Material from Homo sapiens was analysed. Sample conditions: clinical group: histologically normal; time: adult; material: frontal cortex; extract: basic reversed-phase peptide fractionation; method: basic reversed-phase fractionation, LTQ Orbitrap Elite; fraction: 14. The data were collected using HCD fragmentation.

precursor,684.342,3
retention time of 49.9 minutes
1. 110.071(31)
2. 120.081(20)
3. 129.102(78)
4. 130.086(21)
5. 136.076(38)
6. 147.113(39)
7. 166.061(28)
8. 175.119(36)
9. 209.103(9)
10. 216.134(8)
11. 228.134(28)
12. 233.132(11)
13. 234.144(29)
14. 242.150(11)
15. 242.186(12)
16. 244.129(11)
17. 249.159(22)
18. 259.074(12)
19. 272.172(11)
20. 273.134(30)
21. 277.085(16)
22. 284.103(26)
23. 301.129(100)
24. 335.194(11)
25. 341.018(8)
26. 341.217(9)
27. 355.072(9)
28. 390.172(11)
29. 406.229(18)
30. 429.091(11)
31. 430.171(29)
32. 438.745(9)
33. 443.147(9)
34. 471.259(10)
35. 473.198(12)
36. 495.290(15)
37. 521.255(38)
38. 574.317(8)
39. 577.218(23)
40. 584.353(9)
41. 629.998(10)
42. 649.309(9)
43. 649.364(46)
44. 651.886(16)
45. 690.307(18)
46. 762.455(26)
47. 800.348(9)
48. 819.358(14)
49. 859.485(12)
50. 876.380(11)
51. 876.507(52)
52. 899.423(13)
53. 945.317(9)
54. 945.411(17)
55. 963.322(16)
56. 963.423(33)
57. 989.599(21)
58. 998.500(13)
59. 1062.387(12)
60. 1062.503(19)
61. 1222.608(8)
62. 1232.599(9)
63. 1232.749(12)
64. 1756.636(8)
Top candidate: YHEM[+15.9949]IESGVINLKDATSK (prob. 0.99)
Modified residues: oxidation on M4
Molecular formula: C88H143N23O31S
Calculated mass: 2050.0041 Da
Share of listed intensity explained: 48%
Bonds covered: 11 of 17
Protein: ATP synthase F(1) complex subunit beta, mitochondrial (ATP5F1B, P06576)
Location: 247-264
Precursor neutral mass: 2050.004 Da
Marked peaks: 110.07 [imm. H], 129.10 [y(1)-H2O], 130.09 [y(1)-NH3], 136.08 [imm. Y], 147.11 [y(1)], 216.13 [y(2)-H2O], 234.14 [y(2)], 244.13 [internal SGV], 273.13 [a(2)], 301.13 [b(2)], 335.19 [y(3)], 341.22 [internal INL], 390.17 [internal EM[+15.9949]I], 406.23 [y(4)], 430.17 [b(3)], 438.75 [y(8)^2+], 471.26 [internal NLKD], 473.20 [b(8)-H2O^2+], 495.29 [y(9)^2+], 521.26 [y(5)], 577.22 [b(4)], 649.36 [y(6)]